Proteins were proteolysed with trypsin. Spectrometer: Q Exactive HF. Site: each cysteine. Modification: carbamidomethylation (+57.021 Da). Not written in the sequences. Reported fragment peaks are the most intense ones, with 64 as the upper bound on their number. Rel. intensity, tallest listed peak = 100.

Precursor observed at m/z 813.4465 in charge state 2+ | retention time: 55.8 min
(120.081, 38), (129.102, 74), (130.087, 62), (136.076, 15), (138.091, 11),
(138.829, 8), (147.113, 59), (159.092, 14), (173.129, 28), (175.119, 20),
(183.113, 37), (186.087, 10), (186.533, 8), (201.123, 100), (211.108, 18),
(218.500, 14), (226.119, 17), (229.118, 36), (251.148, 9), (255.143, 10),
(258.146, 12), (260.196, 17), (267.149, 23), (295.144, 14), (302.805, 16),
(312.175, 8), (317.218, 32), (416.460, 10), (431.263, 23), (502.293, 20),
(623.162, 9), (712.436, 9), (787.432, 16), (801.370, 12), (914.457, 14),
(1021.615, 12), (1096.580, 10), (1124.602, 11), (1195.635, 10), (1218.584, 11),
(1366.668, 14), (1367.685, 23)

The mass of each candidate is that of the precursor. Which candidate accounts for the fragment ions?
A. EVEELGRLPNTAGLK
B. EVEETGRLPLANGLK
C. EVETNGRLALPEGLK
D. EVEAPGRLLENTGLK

B, i.e. EVEETGRLPLANGLK. b and y ions matched: 4 for A, 11 for B, 4 for C and 4 for D.

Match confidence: very strong
Ions assigned: y1-18 = 129.10 | y1-17 = 130.09 | y1 = 147.11 | internal AN = 186.09 | a2 = 201.12 | b2-18 = 211.11 | b2 = 229.12 | y2 = 260.20 | y3 = 317.22 | y4 = 431.26 | y5 = 502.29 | y7 = 712.44 | b7 = 801.37 | b8 = 914.46 | y10-17 = 1021.62 | b10 = 1124.60 | b11 = 1195.64